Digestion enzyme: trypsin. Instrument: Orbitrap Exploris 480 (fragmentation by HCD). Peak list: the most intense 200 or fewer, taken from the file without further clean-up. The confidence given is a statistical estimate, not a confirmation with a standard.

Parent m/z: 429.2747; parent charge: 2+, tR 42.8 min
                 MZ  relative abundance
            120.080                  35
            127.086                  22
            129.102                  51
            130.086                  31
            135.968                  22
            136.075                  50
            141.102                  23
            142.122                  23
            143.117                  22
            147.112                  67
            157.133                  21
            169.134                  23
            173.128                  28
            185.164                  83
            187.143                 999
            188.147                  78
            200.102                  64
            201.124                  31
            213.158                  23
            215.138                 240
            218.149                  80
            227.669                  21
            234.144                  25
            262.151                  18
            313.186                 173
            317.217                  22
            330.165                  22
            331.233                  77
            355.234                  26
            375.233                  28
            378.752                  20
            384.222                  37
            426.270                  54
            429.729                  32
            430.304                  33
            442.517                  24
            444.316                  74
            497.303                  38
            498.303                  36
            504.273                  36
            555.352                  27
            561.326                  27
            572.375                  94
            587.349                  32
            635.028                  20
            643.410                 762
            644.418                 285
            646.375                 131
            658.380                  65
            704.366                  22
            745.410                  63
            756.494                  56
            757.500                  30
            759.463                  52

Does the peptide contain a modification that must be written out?
None.

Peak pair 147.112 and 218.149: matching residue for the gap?
The peaks are 71.037 apart, matching alanine (A) with residue mass 71.037.

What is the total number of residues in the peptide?
8 residues long.

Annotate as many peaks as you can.
y1+ +K: 147.112
y2+ +A: 218.149
y3+ +L: 331.233
y4+ +L: 444.316
y5+ +Q: 572.375
y6+ +A: 643.410
y7+ +L: 756.494
y7++: 378.752
b2+ +TL: 215.138
y1-H2O+: 129.102
y1-NH3+: 130.086
y2-NH3+: 201.124
y5-NH3+: 555.352
a2+: 187.143
internal AQ: 200.102
internal LAQ: 313.186
internal QLL: 355.234
internal LAQL: 426.270
a2+ M+1: 188.147
y6+ M+1: 644.418
y7+ M+1: 757.500

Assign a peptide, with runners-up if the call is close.
1) TLAQLLAK, probability 0.99

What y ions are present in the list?
y1, y2, y3, y4, y5, y6 and y7.

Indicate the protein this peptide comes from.
Caveolae-associated protein 3 (CAVIN3, Q969G5), residues 77 to 84.

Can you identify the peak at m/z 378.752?
The peak at m/z 378.752 comes from y7++, that is, the last 7 residues (LAQLLAK), charge 2+.

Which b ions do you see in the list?
b2.